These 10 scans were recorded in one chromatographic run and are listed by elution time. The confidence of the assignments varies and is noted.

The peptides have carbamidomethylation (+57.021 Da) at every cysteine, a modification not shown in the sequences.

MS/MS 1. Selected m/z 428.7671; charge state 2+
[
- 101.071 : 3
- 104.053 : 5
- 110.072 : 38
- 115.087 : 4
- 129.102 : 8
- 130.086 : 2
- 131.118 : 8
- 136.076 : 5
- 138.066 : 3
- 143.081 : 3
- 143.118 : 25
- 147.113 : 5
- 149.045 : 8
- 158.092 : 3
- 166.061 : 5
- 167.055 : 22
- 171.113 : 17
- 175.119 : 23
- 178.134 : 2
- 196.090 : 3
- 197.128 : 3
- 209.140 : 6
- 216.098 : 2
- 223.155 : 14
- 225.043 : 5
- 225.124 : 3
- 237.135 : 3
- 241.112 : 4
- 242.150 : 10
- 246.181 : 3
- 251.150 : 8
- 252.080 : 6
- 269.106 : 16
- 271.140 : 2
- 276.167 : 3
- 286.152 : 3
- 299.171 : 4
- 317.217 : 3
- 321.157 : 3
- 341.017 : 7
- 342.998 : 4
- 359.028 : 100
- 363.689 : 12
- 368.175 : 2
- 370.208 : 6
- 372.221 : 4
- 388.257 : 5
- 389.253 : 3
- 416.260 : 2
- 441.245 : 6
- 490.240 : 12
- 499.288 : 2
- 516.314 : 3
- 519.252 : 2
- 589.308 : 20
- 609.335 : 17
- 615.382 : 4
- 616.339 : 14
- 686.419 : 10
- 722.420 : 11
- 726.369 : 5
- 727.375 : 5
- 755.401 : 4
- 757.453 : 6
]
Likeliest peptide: VAAVQAAVK
Assignment confidence: confident, 99%
Lower-ranked matches: nothing close
Precursor mass error: +2.2 ppm | Explained intensity: 19% | Cleavages seen: 8 of 8
Matched peaks: 147.113 y1, 246.181 y2, 317.217 y3, 388.257 y4, 516.314 y5, 615.382 y6, 686.419 y7, 757.453 y8, 171.113 b2, 242.150 b3, 129.102 y1-H2O, 130.086 y1-NH3, 499.288 y5-NH3, 143.118 a2, 101.071 imm. Q

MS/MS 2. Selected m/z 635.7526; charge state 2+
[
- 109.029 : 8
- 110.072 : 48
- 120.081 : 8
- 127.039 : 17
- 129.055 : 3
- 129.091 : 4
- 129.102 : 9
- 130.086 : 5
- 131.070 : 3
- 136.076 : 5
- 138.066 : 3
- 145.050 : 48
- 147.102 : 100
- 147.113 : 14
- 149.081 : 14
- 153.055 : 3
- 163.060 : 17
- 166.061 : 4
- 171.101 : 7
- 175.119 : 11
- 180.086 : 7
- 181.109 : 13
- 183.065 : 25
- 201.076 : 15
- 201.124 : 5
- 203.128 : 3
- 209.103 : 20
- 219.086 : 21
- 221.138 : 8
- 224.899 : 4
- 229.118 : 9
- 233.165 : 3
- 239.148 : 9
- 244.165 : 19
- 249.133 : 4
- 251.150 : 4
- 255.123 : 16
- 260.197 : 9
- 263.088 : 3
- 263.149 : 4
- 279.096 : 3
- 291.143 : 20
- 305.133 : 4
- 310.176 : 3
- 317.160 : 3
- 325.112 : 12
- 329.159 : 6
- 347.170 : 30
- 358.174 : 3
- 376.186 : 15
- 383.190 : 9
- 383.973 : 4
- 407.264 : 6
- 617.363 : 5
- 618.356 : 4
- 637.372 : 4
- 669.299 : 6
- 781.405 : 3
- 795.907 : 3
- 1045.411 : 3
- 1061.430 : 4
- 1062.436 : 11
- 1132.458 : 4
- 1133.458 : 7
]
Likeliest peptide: unassigned

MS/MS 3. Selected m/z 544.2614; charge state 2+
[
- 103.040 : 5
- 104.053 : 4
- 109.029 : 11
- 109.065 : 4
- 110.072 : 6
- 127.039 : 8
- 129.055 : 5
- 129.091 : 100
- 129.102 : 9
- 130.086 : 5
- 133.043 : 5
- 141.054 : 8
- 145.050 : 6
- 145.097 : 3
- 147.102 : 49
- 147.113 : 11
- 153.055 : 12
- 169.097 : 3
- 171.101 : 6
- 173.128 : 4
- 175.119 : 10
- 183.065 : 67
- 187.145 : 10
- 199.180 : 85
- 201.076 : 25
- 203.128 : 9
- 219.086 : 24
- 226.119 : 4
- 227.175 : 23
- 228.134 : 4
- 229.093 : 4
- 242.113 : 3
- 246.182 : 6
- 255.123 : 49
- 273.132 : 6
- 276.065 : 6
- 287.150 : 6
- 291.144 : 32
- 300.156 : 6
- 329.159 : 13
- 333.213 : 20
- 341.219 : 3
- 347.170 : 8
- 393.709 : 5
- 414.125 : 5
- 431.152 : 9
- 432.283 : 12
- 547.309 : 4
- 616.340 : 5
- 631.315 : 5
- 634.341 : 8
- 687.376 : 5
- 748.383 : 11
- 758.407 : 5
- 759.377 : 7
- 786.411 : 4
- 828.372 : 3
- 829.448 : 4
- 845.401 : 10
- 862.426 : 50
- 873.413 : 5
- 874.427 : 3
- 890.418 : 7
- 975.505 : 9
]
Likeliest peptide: unassigned
A peptide near this m/z would explain some peaks: IINNSDVSVK (2+), giving 147.113 y1, 227.175 b2, 246.182 y2, 333.213 y3, 341.219 b3, 432.283 y4, 547.309 y5, 634.341 y6, 748.383 y7, 862.426 y8, 975.505 y9

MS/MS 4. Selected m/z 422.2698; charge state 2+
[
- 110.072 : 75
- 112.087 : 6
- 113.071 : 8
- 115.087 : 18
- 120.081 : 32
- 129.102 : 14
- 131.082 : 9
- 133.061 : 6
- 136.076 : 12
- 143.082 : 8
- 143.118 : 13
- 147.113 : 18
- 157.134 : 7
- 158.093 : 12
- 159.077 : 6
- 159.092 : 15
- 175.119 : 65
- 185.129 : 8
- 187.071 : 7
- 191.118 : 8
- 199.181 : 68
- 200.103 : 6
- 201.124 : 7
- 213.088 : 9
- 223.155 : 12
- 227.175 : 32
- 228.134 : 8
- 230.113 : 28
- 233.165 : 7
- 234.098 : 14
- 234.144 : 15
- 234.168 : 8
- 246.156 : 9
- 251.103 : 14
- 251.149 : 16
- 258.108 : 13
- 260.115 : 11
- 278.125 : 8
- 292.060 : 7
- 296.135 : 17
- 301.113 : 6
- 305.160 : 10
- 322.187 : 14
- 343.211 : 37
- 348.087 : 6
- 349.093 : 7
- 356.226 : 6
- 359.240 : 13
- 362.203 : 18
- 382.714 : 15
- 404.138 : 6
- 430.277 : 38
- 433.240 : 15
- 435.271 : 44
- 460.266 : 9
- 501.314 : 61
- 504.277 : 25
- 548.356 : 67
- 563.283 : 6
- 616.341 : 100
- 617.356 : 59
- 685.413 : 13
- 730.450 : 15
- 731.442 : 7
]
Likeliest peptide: ILLAAGASK
Assignment confidence: confident, 99%
Lower-ranked matches: nothing close
Precursor mass error: +3.0 ppm | Explained intensity: 23% | Cleavages seen: 7 of 8
Matched peaks: 147.113 y1, 234.144 y2, 362.203 y4, 433.240 y5, 504.277 y6, 617.356 y7, 730.450 y8, 227.175 b2, 129.102 y1-H2O, 199.181 a2, 200.103 int(AAG)
Probably mixed in: GGIDAAIAR (2+), giving 175.119 y1, 228.134 b3, 246.156 y2, 359.240 y3, 430.277 y4, 501.314 y5, 616.341 y6

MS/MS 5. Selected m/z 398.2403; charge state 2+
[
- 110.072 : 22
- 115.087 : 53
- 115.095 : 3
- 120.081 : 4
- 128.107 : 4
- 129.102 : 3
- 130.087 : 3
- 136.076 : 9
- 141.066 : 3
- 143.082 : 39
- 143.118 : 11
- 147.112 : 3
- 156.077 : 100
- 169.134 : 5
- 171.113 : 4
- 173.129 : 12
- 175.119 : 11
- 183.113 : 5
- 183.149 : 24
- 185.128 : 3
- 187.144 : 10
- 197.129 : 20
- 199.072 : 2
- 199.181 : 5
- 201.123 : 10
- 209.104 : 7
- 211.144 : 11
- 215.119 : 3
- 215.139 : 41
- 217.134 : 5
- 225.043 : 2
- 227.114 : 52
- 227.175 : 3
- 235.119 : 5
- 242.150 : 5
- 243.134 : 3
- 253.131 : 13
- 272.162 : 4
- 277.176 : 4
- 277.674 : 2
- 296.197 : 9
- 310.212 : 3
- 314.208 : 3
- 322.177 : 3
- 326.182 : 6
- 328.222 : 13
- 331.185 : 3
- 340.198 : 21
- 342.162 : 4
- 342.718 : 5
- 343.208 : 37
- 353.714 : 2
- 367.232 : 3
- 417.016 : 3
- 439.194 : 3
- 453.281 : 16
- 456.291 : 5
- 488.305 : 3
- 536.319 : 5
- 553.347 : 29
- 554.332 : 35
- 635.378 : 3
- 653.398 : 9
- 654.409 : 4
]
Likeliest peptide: ELPLPAR
Assignment confidence: possible, 55%
Lower-ranked matches: nothing close
Matched peaks: 175.119 y1, 343.208 y3, 456.291 y4, 553.347 y5, 277.176 y5++, 243.134 b2, 326.182 y3-NH3, 536.319 y5-NH3, 322.177 b3-H2O, 215.139 a2

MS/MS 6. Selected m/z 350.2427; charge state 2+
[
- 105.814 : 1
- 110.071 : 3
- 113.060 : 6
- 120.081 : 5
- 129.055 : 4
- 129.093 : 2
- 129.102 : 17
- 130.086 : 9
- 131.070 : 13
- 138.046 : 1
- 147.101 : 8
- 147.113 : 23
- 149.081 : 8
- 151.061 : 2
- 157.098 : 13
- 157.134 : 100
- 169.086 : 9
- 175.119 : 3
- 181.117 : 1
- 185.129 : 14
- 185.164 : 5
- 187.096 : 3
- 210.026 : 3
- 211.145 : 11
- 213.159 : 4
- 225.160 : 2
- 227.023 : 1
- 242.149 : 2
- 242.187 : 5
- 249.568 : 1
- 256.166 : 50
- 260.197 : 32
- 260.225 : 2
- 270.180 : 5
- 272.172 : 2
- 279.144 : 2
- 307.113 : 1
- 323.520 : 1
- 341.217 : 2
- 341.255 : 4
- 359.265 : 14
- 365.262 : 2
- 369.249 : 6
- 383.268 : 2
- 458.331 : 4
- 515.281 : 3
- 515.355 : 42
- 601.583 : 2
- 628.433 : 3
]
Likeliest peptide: ALGVVLK
Assignment confidence: probable, 95%
Lower-ranked matches: nothing close
Precursor mass error: +2.5 ppm | Explained intensity: 77% | Cleavages seen: 6 of 6
Matched peaks: 147.113 y1, 260.197 y2, 359.265 y3, 458.331 y4, 515.355 y5, 628.433 y6, 185.129 b2, 242.149 b3, 341.217 b4, 129.102 y1-H2O, 130.086 y1-NH3, 242.187 y2-H2O, 341.255 y3-H2O, 157.134 a2, 157.098 int(GV), 185.164 int(VL-CO), 213.159 int(VL), 256.166 int(GVV), 270.180 int(LGV), 369.249 int(LGVV)

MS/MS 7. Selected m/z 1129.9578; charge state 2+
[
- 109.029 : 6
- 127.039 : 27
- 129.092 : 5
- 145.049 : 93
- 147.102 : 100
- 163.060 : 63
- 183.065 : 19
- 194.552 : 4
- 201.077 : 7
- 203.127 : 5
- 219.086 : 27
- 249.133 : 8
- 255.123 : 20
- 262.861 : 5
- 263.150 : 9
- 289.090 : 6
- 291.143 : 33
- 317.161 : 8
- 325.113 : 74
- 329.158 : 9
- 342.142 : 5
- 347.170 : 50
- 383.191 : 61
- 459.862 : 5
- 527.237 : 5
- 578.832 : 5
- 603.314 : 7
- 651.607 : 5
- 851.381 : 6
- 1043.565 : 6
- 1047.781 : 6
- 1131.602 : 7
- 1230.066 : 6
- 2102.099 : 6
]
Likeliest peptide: no confident match

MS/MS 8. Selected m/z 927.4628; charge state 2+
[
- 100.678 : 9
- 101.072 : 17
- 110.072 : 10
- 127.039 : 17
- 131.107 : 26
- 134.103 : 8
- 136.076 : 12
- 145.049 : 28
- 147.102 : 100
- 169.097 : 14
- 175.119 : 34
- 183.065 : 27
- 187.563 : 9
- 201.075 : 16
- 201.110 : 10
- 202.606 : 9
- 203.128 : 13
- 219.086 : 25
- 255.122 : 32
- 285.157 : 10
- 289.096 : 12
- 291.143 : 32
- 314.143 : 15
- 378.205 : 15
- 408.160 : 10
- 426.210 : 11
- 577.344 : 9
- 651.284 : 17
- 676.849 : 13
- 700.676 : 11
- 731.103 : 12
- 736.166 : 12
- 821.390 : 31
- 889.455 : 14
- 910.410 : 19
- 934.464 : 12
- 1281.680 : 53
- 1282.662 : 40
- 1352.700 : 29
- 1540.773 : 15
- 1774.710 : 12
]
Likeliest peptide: NAQGMAPLHLAVCTGSAR
Assignment confidence: probable, 90%
Lower-ranked matches: nothing close
Precursor mass error: +4.0 ppm | Explained intensity: 30% | Cleavages seen: 7 of 17
Matched peaks: 175.119 y1, 651.284 y6, 821.390 y8, 934.464 y9, 1281.680 y12, 1352.700 y13, 676.849 y13++, 1540.773 y15, 314.143 b3, 101.072 imm. Q, 110.072 imm. H

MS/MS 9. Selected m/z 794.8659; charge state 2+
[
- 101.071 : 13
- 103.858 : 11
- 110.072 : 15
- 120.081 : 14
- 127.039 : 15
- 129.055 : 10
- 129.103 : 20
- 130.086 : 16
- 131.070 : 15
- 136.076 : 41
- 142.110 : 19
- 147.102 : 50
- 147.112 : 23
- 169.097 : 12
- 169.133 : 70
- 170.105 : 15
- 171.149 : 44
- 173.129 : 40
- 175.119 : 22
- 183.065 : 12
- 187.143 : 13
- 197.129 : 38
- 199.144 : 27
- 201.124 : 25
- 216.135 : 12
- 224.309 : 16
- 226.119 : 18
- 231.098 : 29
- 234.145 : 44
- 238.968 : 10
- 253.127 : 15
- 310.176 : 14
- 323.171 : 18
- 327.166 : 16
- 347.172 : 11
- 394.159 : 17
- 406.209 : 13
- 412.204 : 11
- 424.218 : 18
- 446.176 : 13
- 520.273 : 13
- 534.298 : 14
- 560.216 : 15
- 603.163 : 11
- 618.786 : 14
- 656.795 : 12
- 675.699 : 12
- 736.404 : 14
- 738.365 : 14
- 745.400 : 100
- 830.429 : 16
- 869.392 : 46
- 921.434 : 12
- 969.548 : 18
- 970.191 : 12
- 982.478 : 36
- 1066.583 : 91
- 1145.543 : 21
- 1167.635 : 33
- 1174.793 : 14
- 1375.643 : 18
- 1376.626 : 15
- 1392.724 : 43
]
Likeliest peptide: unidentified

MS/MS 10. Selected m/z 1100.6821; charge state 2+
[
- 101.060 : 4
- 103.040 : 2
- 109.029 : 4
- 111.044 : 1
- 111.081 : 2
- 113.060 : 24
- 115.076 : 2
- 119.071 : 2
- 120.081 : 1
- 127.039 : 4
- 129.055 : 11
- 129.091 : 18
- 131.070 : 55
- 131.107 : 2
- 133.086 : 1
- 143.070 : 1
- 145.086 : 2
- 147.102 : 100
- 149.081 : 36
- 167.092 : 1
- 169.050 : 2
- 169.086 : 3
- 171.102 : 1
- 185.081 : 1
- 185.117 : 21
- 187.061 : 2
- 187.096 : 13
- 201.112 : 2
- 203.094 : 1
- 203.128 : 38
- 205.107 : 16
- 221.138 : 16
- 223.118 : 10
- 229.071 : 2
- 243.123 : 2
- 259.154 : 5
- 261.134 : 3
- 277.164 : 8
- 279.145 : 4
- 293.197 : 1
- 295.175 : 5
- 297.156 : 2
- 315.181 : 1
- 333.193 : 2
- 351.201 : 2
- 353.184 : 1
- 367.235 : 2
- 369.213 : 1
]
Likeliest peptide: no confident match

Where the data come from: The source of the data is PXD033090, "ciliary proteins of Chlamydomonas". The sample derives from Chlamydomonas reinhardtii. The study asks how different transition zone proteins control the protein composition of cilia in Chlamydomonas reinhardtii. Cilia were isolated from wild type and three transition zone mutants (tctn1, cep290, nphp4) and profiled by label-free proteomics. Sample details: strain: 21gr (CC-1690, mt+); genotype: wild type; material: cilia. Proteins were digested with trypsin. The spectra come from Q Exactive HF, and fragmentation was by HCD.